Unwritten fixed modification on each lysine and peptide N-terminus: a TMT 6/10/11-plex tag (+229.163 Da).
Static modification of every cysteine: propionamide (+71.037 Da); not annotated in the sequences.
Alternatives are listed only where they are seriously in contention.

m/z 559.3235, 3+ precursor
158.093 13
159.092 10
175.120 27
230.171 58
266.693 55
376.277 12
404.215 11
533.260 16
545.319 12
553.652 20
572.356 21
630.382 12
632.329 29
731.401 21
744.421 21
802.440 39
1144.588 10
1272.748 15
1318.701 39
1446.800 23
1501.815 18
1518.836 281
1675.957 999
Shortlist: {"CEVVALNDRK": 0.99}
Mods: only the fixed ones
Chemical formula: C66[13C]8H128N18[15N]2O21S
Calculated mass: 1674.9493 Da
Organism: Mus musculus
Neutral mass: 1674.949 Da
Residues the ladder does not order: L6-D8
Explained peaks:
mz,ion
230.171,cleaved tag
266.693,y2(2+)
376.277,y1
404.215,b1
533.260,b2
553.652,p-NH3(3+)
572.356,y8(2+)
630.382,y3-NH3
632.329,b3
731.401,b4
744.421,y4-NH3
802.440,b5
1144.588,b8
1272.748,y9
1675.957,p

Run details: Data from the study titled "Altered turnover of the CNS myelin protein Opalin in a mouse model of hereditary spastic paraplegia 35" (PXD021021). Derived from Mus musculus. Sample details: material: brain myelin; mixed conditions: wild type and FA2H knockout at 6, 13 and 17 months. Enzyme: trypsin. Spectrometer: LTQ Orbitrap Velos. Multiply charged fragments may be listed at their singly charged m/z, since the data were charge-deconvoluted.